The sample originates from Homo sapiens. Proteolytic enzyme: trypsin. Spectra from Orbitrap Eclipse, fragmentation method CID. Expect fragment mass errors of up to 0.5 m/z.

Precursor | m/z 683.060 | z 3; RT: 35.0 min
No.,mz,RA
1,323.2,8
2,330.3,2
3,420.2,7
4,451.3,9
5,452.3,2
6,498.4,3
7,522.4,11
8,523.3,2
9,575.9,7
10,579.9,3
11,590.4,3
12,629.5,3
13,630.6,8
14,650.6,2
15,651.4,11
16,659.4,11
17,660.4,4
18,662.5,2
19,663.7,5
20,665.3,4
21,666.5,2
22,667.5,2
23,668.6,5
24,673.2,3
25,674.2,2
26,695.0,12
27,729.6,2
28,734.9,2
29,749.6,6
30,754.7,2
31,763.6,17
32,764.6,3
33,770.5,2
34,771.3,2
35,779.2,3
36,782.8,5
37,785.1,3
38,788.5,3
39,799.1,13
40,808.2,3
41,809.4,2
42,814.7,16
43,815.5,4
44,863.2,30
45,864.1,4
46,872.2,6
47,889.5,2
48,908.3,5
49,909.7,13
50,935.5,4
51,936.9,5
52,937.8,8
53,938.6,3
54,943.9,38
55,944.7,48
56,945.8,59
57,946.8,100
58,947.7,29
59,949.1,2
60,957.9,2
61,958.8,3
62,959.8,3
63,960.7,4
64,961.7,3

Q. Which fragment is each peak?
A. y1 at 451.3, y1 isotope at 452.3, y2 at 522.4, y2 isotope at 523.3, y3 at 659.4, b10²⁺ at 695.0, b11²⁺ at 763.6, b12²⁺ at 799.1, b6 at 946.8, b6 isotope at 947.7

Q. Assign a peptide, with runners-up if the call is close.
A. [TMTpro]-LLEQGTLAEEHAK[TMTpro]
ID confidence: probable, 95%

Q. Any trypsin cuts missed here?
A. None were missed.

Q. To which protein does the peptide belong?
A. Mitogen-activated protein kinase 4 (MAPK4, P31152), residues 115 to 127.